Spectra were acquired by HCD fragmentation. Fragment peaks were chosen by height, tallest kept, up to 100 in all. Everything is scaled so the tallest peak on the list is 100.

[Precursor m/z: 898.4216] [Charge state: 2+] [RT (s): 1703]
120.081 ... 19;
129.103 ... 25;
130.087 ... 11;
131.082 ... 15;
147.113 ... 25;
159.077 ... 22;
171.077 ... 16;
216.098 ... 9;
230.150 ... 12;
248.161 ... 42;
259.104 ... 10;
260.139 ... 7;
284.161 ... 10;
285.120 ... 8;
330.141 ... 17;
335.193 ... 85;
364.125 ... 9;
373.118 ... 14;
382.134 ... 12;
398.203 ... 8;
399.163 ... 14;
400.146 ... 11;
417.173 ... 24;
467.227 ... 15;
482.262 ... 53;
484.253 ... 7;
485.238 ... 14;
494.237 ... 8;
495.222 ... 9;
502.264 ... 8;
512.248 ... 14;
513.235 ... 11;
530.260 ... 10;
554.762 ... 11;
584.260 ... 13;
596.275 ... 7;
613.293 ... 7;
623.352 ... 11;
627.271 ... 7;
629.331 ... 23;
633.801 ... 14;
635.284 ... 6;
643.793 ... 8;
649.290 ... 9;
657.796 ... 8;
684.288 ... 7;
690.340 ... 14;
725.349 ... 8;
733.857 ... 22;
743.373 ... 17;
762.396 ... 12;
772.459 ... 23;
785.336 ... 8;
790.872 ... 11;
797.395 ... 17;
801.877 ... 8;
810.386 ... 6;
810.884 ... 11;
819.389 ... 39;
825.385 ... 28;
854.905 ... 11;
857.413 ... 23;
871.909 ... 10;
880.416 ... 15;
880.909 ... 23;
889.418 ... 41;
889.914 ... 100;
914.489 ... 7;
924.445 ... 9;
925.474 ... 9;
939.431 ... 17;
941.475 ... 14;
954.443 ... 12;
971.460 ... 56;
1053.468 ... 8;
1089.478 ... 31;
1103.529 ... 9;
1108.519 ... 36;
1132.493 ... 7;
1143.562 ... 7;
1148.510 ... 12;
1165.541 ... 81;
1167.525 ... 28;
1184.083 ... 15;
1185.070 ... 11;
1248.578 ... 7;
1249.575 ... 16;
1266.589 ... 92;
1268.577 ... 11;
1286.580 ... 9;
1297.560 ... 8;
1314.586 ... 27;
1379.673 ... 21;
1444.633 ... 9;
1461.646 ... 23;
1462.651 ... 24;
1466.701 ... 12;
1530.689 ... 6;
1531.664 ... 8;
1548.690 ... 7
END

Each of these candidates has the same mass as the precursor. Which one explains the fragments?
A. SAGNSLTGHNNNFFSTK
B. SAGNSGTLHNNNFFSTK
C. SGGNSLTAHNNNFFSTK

Candidate A.

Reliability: 99%
Ions assigned:
147.113: y1
248.161: y2
335.193: y3
482.262: y4
629.331: y5
743.373: y6
857.413: y7
971.460: y8
1108.519: y9
554.762: y9²⁺
1165.541: y10
1266.589: y11
633.801: y11²⁺
1379.673: y12
690.340: y12²⁺
1466.701: y13
733.857: y13²⁺
790.872: y14²⁺
819.389: y15²⁺
854.905: y16²⁺
159.077: b2
216.098: b3
330.141: b4
417.173: b5
530.260: b6
825.385: b9
939.431: b10
1053.468: b11
1167.525: b12
584.260: b12²⁺
1314.586: b13
657.796: b13²⁺
1461.646: b14
1548.690: b15
129.103: y1-H2O
130.087: y1-NH3
230.150: y2-H2O
1148.510: y10-NH3
1248.578: y11-H2O
810.386: y15-H2O²⁺
399.163: b5-H2O
400.146: b5-NH3
512.248: b6-H2O
513.235: b6-NH3
613.293: b7-H2O
1297.560: b13-NH3
1444.633: b14-NH3
1531.664: b15-NH3
131.082: a2
502.264: a6
797.395: a9
889.418: prec-H2O²⁺
889.914: prec-NH3²⁺
259.104: GNS internal
120.081: F immonium
810.884: y15-H2O²⁺ 13C
1462.651: b14 13C